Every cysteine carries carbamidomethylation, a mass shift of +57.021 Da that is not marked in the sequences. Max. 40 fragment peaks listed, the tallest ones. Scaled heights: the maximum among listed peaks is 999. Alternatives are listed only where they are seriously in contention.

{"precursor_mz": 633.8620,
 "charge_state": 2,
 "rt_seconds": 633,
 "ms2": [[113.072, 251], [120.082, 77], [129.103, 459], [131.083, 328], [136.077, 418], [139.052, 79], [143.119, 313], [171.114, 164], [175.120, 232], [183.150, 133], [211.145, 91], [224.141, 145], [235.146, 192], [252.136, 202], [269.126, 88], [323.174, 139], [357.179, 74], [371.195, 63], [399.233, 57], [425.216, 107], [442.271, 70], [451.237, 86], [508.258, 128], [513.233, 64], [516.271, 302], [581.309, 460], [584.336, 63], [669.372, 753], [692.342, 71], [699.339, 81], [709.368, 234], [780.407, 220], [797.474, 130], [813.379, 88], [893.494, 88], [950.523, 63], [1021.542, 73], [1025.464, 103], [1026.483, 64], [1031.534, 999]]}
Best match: VAEGLKPAAPSAR
Confidence in the match: 99%
PTMs: none
Chemical formula: C55H95N17O17
Calculated monoisotopic mass: 1265.7092 Da
Explained intensity: 23%
Taxon: Homo sapiens
Ions assigned: y7 669.37, a2 143.12, y1 175.12, b2 171.11, y8 797.47, b4 357.18, AEGL internal 371.20, y12^2 584.34

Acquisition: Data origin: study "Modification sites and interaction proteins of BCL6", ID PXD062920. The specimen is from Homo sapiens. Cleavage enzyme: trypsin. Instrument and fragmentation method: Orbitrap Fusion Lumos, HCD.